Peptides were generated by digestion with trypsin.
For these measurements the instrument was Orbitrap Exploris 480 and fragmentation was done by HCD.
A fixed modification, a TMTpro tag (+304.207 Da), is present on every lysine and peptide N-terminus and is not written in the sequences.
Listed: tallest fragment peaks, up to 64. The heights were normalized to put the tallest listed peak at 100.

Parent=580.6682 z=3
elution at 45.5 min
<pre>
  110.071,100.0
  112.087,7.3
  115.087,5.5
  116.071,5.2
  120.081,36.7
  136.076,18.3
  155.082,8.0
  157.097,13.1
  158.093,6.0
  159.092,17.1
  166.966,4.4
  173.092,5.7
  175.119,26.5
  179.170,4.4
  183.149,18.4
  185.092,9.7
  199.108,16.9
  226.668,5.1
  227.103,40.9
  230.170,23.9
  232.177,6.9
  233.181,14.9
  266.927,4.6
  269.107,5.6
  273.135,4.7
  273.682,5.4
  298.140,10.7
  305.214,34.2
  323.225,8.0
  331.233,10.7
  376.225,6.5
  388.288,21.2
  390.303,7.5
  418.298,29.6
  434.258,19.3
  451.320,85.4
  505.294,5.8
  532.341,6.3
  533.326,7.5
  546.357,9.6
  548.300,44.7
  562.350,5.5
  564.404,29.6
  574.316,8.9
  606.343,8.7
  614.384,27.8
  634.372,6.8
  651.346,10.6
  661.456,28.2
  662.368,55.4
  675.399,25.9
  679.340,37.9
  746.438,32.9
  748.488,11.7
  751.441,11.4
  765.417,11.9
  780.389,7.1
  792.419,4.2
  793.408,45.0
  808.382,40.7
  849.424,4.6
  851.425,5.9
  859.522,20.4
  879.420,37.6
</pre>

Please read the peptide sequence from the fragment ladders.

At charge 3+, a precursor m/z of 580.6682 gives a neutral mass of 1738.983 Da.

The y ions, taken from the C-terminus, build up from water plus a proton (19.018):
y1 451.320: +432.302 = K(+304.21)
y2 564.404: +113.084 = L/I
y3 661.456: +97.052 = P
y4 748.488: +87.032 = S
From the last y ion to the whole peptide (MH+): 991.50 = residues not identified by this step

For the b series, read from the N-terminus and start from a proton (1.007):
b1 434.258: +433.251 = E with the terminal +304.21
b2 548.300: +114.042 = N
b3 679.340: +131.040 = M
b4 808.382: +129.042 = E
b5 879.420: +71.038 = A

Between the cleavages of b 879.420 and y 748.488, by the precursor mass: 113.09 = L/I

For the matched peptide, ENMEAISPLK, the calculated mass is 1738.978 Da. Note that the steps do not separate L from I.

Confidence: firm
Explained peaks: 451.32 y1, 564.40 y2, 661.46 y3, 331.23 y3^2, 748.49 y4, 434.26 b1, 548.30 b2, 679.34 b3, 808.38 b4, 879.42 b5, 651.35 a3, 780.39 a4, 851.43 a5, 305.21 tag ion